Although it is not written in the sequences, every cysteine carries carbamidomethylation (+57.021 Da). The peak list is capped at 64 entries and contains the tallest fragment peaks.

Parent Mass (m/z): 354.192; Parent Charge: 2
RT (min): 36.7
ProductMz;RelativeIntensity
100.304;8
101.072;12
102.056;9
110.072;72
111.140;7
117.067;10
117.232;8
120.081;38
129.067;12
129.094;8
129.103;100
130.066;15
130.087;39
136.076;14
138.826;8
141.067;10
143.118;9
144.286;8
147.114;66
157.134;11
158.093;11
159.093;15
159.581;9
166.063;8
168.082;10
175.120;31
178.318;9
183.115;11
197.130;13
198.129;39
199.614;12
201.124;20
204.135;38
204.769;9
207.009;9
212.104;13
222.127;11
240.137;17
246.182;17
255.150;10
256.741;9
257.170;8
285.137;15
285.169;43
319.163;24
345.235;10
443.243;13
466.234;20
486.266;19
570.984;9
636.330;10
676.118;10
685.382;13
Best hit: AGIFDGK
Reliability: 99%
Chemical formula: C32H50N8O10 | Calculated monoisotopic mass: 706.3650 Da | Cleavages seen: 5 of 6 | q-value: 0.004 | Precursor neutral mass: 706.369 Da | Residues whose order the peaks leave open: A1-G2
Annotated peaks: a2 at 101.072, imm(F) at 120.081, b2 at 129.067, y1-H2O at 129.103, y1-NH3 at 130.087, y1 at 147.114, y2 at 204.135, y3 at 319.163, y4 at 466.234

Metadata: Peptides were generated by digestion with trypsin. Spectra were recorded on Orbitrap Fusion Lumos using HCD fragmentation.